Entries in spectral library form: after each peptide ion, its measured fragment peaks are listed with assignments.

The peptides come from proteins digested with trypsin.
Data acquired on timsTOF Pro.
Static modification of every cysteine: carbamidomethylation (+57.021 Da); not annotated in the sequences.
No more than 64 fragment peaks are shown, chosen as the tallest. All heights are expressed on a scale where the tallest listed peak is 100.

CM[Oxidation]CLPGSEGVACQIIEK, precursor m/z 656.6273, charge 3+
<peaks>
(234.138 11)
(292.098 9)
(306.120 11)
(325.148 9)
(353.143 10)
(367.631 13)
(377.093 11)
(389.162 10)
(389.240 12) "y3"
(402.176 13) "int. CQI"
(403.231 9)
(411.167 14)
(430.096 9)
(439.138 10)
(468.099 9) "b3"
(468.160 10)
(470.098 18)
(473.213 16) "int. ACQI"
(474.201 15)
(481.761 12)
(490.176 22)
(490.250 9)
(490.712 11)
(496.147 9)
(498.260 14)
(499.251 12)
(502.321 11) "y4"
(537.218 13)
(541.839 9)
(553.194 20) "a4"
(572.289 9)
(575.709 10)
(580.652 10)
(581.188 65) "b4"
(586.301 11)
(591.762 10)
(599.765 12)
(612.369 9) "y5-H2O"
(629.307 10)
(631.385 11)
(635.325 9)
(637.341 9)
(640.298 11)
(678.243 11) "b5"
(694.344 18) "y13 2+"
(735.258 11) "b6"
(745.808 9)
(790.410 65) "y6"
(792.265 22)
(804.287 13) "b7-H2O"
(854.409 9)
(861.445 100) "y7"
(861.476 15)
(871.435 11)
(938.372 22)
(959.510 17)
(1008.343 11) "b9"
(1010.342 12)
(1010.529 9)
(1017.543 18) "y9"
(1052.456 16)
(1094.559 9)
(1096.597 17)
(1259.636 10)
</peaks>
ID confidence: 99%

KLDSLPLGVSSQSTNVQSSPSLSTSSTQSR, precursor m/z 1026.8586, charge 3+
<peaks>
(390.207 4) "y3"
(491.246 3)
(557.327 39) "b5"
(575.785 43) "y11 2+"
(578.286 13) "y5"
(643.680 3)
(656.857 5) "b13 2+"
(665.320 15) "y6"
(707.885 3)
(709.836 3)
(727.846 7)
(750.407 5)
(755.400 4) "b15-H2O 2+"
(756.407 5)
(761.340 4)
(766.367 21) "y7"
(767.463 16) "b7"
(853.398 27) "y8"
(868.960 6) "b17-H2O 2+"
(877.963 11) "b17 2+"
(878.974 12)
(904.460 3)
(923.555 28) "b9"
(927.440 3) "y18 2+"
(932.553 3)
(940.483 4)
(947.976 8)
(965.478 7)
(1034.984 4) "y20 2+"
(1039.491 3)
(1053.515 3) "y10"
(1070.506 4)
(1095.581 6)
(1100.583 4)
(1104.572 4) "b22-H2O 2+"
(1150.568 43) "y11"
(1199.117 3) "b24-NH3 2+"
(1213.087 3) "y24 2+"
(1237.595 18) "y12"
(1251.143 4) "b25 2+"
(1253.590 4)
(1262.145 3)
(1324.633 29) "y13"
(1452.693 18) "y14"
(1527.795 13) "b15"
(1608.848 15) "b16-H2O"
(1626.862 47) "b16"
(1823.949 6) "b18-H2O"
(1841.964 23) "b18"
(1875.933 5)
(1892.955 13)
(1910.982 34) "b19-H2O"
(1928.980 30)
(1928.996 18) "b19"
(1941.962 7)
(1945.967 4)
(2155.992 28) "y21"
(2226.149 16) "b22"
(2312.083 10) "y23"
(2522.225 29) "y25"
(2894.428 6)
(3042.524 8)
(3062.529 24)
(3078.540 100) "precursor"
</peaks>
ID confidence: 99%

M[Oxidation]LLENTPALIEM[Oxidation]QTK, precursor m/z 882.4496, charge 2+
<peaks>
(261.127 23) "b2"
(262.135 10)
(282.184 9)
(292.200 10)
(317.150 9)
(327.131 9)
(338.203 10)
(345.144 7)
(374.209 57) "b3"
(376.204 7)
(408.194 8)
(411.226 9)
(426.167 8)
(469.085 9)
(471.261 7)
(503.253 19) "b4"
(512.329 7)
(513.221 7)
(523.251 12) "y4"
(524.263 7)
(531.189 10)
(554.273 10)
(587.274 8)
(588.295 23) "y5-CH4SO"
(591.437 12)
(606.267 11)
(617.291 14) "b5"
(625.350 7)
(627.307 7)
(652.289 36) "y5"
(718.342 95) "b6"
(745.388 8)
(752.881 15)
(777.381 16)
(782.927 8)
(787.420 9)
(799.785 9)
(802.914 7)
(810.389 8)
(814.467 10) "y7-CH4SO"
(819.399 16)
(850.457 13)
(850.938 12)
(873.447 30) "precursor-H2O 2+"
(874.987 17)
(878.446 7)
(884.364 7)
(900.448 9)
(915.402 8)
(950.506 13)
(954.414 8)
(981.496 8) "b9-H2O"
(983.561 8)
(984.560 9)
(999.508 13) "b9"
(1044.586 8)
(1046.551 79) "y9"
(1046.614 10)
(1047.571 12)
(1048.552 19)
(1209.619 8)
(1261.640 17) "y11"
(1681.880 31)
(1763.876 100) "precursor"
</peaks>
ID confidence: 99%

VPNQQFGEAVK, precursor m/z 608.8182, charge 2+
<peaks>
(249.084 14)
(270.102 11)
(292.128 16)
(311.169 13) "b3"
(328.195 12)
(334.169 14)
(340.161 24) "int. PNQ"
(382.136 12)
(388.257 45)
(389.178 12)
(406.169 10)
(490.245 13)
(494.202 13)
(503.281 21) "y5"
(519.250 14)
(519.763 16)
(551.316 100)
(559.286 29) "y10 2+"
(565.240 14)
(567.287 12) "b5"
(574.263 17)
(589.298 19)
(601.271 33)
(605.235 21)
(611.244 27)
(633.225 28)
(646.287 11)
(650.254 17)
(650.350 55) "y6"
(651.233 38)
(656.279 34)
(665.287 12)
(668.237 17)
(684.307 10)
(687.398 16)
(704.300 13)
(724.322 12)
(751.375 10)
(755.317 13)
(769.390 13)
(778.281 47)
(778.403 21) "y7"
(796.292 10)
(801.346 29)
(820.350 14)
(854.393 24)
(866.350 10)
(870.431 38)
(882.415 15) "b8-H2O"
(888.444 31) "y8-H2O"
(907.474 22)
(908.437 42)
(916.438 19)
(926.479 13)
(927.452 65)
(953.456 32) "b9-H2O"
(1003.477 12) "y9-NH3"
(1020.506 89) "y9"
(1038.486 12)
(1099.522 26)
(1117.566 14) "y10"
(1165.532 35)
(1215.635 51)
(1217.574 26)
</peaks>
ID confidence: 99%

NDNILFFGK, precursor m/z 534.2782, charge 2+
<peaks>
(137.147 8)
(199.060 7)
(215.111 8)
(228.131 13)
(230.074 19) "b2"
(261.156 11)
(282.073 10)
(283.139 7)
(291.146 11)
(297.152 11)
(298.138 11)
(301.137 8)
(308.124 23)
(327.095 16) "b3-NH3"
(327.202 7)
(328.168 7)
(339.183 16)
(343.163 8)
(344.115 8) "b3"
(351.201 100) "y3"
(353.145 11)
(353.208 9)
(354.126 10)
(360.118 11)
(361.195 8)
(371.156 9)
(377.140 7)
(395.156 23)
(403.199 10)
(408.219 8)
(411.239 7) "y7-NH3 2+"
(415.258 8)
(423.148 8)
(423.248 10)
(442.250 7)
(457.203 9) "b4"
(463.201 11)
(466.226 12)
(471.247 9)
(477.256 9) "y8 2+"
(482.185 8)
(483.268 8)
(488.315 8)
(492.253 12)
(498.271 45) "y4"
(559.249 7)
(585.308 8)
(591.338 8)
(596.289 9)
(597.264 8)
(602.275 7)
(611.353 56) "y5"
(622.341 10)
(654.322 8)
(655.330 30)
(688.372 8)
(692.391 9)
(695.353 9)
(724.443 9) "y6"
(769.408 10)
(859.417 8)
(912.677 8)
(964.490 11)
(971.510 13)
</peaks>
ID confidence: 99%

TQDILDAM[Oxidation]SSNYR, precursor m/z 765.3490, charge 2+
<peaks>
(230.111 13) "b2"
(342.201 16) "int. DIL"
(345.135 54) "b3"
(345.146 28)
(423.174 13)
(428.164 9)
(430.226 43) "a4"
(432.222 9)
(441.199 13) "b4-NH3"
(452.237 9)
(458.223 31) "b4"
(458.236 15)
(539.251 13) "y4"
(562.775 9)
(574.262 12)
(616.139 9)
(619.348 11)
(623.294 9)
(625.738 10)
(626.285 22) "y5"
(644.278 9)
(644.302 9)
(649.250 9)
(652.296 20)
(669.311 9) "b6-NH3"
(677.762 11)
(686.334 14) "b6"
(686.655 12)
(690.248 10)
(716.191 9)
(718.294 9)
(734.352 17)
(748.809 9)
(748.829 15)
(756.373 13)
(756.853 19)
(757.342 43)
(757.822 14)
(773.326 31) "y6"
(780.350 45)
(836.411 9)
(844.362 60) "y7"
(845.334 31)
(895.387 19) "y8-CH4SO"
(957.418 11)
(959.382 100) "y8"
(971.949 11)
(994.467 9)
(995.471 25)
(1006.413 10)
(1008.467 23) "y9-CH4SO"
(1072.472 67) "y9"
(1135.252 12)
(1146.482 9)
(1157.588 17)
(1185.544 9) "y10"
(1200.978 9)
(1236.594 11)
(1300.573 35) "y11"
(1300.605 11)
(1428.626 26) "y12"
(1450.643 16)
(1513.584 27)
(1529.676 68) "precursor"
</peaks>
ID confidence: 99%